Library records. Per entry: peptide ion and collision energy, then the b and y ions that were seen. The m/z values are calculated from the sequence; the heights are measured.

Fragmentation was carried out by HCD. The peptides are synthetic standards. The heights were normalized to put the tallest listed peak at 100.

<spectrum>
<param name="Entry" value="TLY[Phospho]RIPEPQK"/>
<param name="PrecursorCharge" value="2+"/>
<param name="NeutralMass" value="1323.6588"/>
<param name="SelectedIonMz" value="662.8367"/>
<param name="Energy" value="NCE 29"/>
<mzs>147.113 215.139 275.171 372.224 477.228 501.267 525.755 555.771 589.784 598.320 612.313 614.270 711.404 727.354 824.407 953.449 1050.502 1110.534 1178.561</mzs>
<intensities>17 6 5 74 5 2 6 5 8 22 6 10 2 27 3 100 2 13 22</intensities>
<assignment>"y1+" "b2+" "y2+" "y3+" "b7++" "y4+" "b8++" "y8++" "b9++" "y5+" "y9++" "b4+" "y6+" "b5+" "b6+" "b7+" "b8+" "y8+" "b9+"</assignment>
</spectrum>

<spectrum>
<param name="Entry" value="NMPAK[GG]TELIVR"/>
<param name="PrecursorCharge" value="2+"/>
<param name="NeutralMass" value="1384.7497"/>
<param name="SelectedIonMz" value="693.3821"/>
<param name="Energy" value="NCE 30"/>
<mzs>175.119 246.091 274.187 343.143 387.271 486.795 500.355 522.314 570.840 629.398 636.361 730.446 972.584 1043.621 1140.674</mzs>
<intensities>3 5 3 1 2 3 2 3 100 3 8 13 8 7 37</intensities>
<assignment>"y1+" "b2+" "y2+" "b3+" "y3+" "y7++" "y4+" "y8++" "y9++" "y5+" "y10++" "y6+" "y7+" "y8+" "y9+"</assignment>
</spectrum>

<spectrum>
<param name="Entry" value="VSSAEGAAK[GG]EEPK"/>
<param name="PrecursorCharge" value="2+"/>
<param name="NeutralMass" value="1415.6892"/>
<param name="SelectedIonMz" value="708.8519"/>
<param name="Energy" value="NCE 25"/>
<mzs>187.108 244.166 274.140 345.177 373.208 472.246 474.219 502.251 531.241 536.767 572.286 602.278 615.802 659.318 673.315 744.389 815.426 886.463 915.453 943.484 1044.496 1072.527 1143.564 1173.538 1230.596 1317.628</mzs>
<intensities>13 33 5 5 10 3 18 15 3 5 15 7 59 46 6 21 40 22 12 100 8 51 16 24 21 4</intensities>
<assignment>"b2+" "y2+" "b3+" "b4+" "y3+" "y8++" "b5+" "y4+" "b6+" "y9++" "y10++" "b7+" "y11++" "y12++" "b8+" "y5+" "y6+" "y7+" "b9+" "y8+" "b10+" "y9+" "y10+" "b11+" "y11+" "y12+"</assignment>
</spectrum>

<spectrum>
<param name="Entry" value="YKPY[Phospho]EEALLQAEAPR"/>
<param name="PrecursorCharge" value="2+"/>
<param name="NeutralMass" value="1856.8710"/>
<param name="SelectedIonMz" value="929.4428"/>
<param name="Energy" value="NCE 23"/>
<mzs>272.172 292.166 343.209 543.289 671.347 783.864 847.911 897.515 968.552 1074.454 1187.538 1515.677 1566.720</mzs>
<intensities>2 6 3 3 3 100 2 1 2 2 2 1 8</intensities>
<assignment>"y2+" "b2+" "y3+" "y5+" "y6+" "y13++" "y14++" "y8+" "y9+" "b8+" "b9+" "b12+" "y13+"</assignment>
</spectrum>

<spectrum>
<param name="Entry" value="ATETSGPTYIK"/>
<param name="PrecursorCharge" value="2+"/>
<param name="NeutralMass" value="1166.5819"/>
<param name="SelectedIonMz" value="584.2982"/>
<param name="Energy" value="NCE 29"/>
<mzs>147.113 173.092 260.197 302.135 311.184 339.695 383.211 403.182 423.260 433.735 490.214 498.256 524.308 548.780 621.361 678.382 765.414 866.462 908.400 995.504 1021.484 1096.552</mzs>
<intensities>23 42 16 7 4 2 6 10 11 3 2 2 3 4 26 60 77 100 1 71 1 2</intensities>
<assignment>"y1+" "b2+" "y2+" "b3+" "y5++" "y6++" "y7++" "b4+" "y3+" "y8++" "b5+" "y9++" "y4+" "y10++" "y5+" "y6+" "y7+" "y8+" "b9+" "y9+" "b10+" "y10+"</assignment>
</spectrum>

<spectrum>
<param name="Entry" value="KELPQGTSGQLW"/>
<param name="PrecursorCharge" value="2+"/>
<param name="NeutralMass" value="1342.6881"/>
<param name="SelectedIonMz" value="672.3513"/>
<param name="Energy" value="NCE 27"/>
<mzs>205.097 258.145 318.181 371.229 446.240 449.735 468.282 503.261 513.764 570.306 590.293 596.340 653.362 691.341 748.362 754.409 841.441 876.421 898.463 973.474 1026.521 1086.558 1139.605</mzs>
<intensities>94 5 63 71 2 2 3 2 33 41 7 26 6 2 8 24 10 2 8 54 100 5 93</intensities>
<assignment>"y1+" "b2+" "y2+" "b3+" "y3+" "b9++" "b4+" "y4+" "b10++" "b11++" "y5+" "b5+" "b6+" "y6+" "y7+" "b7+" "b8+" "y8+" "b9+" "y9+" "b10+" "y10+" "b11+"</assignment>
</spectrum>

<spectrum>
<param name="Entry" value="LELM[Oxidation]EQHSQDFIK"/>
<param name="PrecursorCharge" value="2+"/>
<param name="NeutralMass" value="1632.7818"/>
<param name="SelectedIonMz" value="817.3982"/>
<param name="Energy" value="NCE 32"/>
<mzs>147.113 243.134 260.197 356.218 407.265 503.253 522.292 614.269 632.296 639.793 650.351 687.803 696.335 737.383 760.856 874.442 897.413 1002.500 1131.543 1227.531 1278.578 1374.599</mzs>
<intensities>68 100 36 40 41 9 9 33 7 28 9 11 64 70 9 72 8 13 39 27 10 36</intensities>
<assignment>"y1+" "b2+" "y2+" "b3+" "y3+" "b4+" "y4+" "b10++" "b5+" "y10++" "y5+" "b11++" "y11++" "y6+" "y12++" "y7+" "b7+" "y8+" "y9+" "b10+" "y10+" "b11+"</assignment>
</spectrum>

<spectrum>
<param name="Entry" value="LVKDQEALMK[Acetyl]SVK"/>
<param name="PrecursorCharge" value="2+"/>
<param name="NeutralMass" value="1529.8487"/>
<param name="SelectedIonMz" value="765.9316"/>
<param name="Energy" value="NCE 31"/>
<mzs>147.113 213.160 246.181 333.213 456.282 503.319 584.340 634.359 659.855 709.390 747.443 784.420 818.480 947.523 1028.544 1075.582 1190.609 1198.650 1318.703</mzs>
<intensities>7 7 2 12 8 10 2 14 100 12 13 3 19 13 2 19 50 2 20</intensities>
<assignment>"y1+" "b2+" "y2+" "y3+" "b4+" "y4+" "b5+" "y5+" "y11++" "y12++" "y6+" "b7+" "y7+" "y8+" "b9+" "y9+" "y10+" "b10+" "y11+"</assignment>
</spectrum>